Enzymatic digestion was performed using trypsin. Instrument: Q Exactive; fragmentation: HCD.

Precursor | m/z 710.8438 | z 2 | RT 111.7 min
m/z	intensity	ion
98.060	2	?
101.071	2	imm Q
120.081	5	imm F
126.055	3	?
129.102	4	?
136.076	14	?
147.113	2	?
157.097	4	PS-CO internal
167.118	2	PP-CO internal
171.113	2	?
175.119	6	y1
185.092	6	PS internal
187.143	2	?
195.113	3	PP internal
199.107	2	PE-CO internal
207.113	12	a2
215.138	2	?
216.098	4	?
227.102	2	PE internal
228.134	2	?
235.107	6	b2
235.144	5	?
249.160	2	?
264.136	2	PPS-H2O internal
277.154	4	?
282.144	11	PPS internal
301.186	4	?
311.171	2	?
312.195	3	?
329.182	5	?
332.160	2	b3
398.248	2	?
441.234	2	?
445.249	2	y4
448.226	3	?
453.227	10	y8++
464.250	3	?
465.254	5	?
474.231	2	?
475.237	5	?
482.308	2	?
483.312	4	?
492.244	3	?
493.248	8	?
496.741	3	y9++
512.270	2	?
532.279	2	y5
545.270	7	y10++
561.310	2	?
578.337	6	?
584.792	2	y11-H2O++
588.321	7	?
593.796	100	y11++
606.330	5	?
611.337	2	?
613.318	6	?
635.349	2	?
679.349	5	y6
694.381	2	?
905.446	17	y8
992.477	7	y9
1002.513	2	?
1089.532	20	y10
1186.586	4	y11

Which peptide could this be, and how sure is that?
- SFPPSPEFSAQAR	0.99

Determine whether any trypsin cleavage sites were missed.
No missed sites.

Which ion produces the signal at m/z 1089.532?
mz=1089.532; ion=y10; description=the last 10 residues (PSPEFSAQAR), charge 1+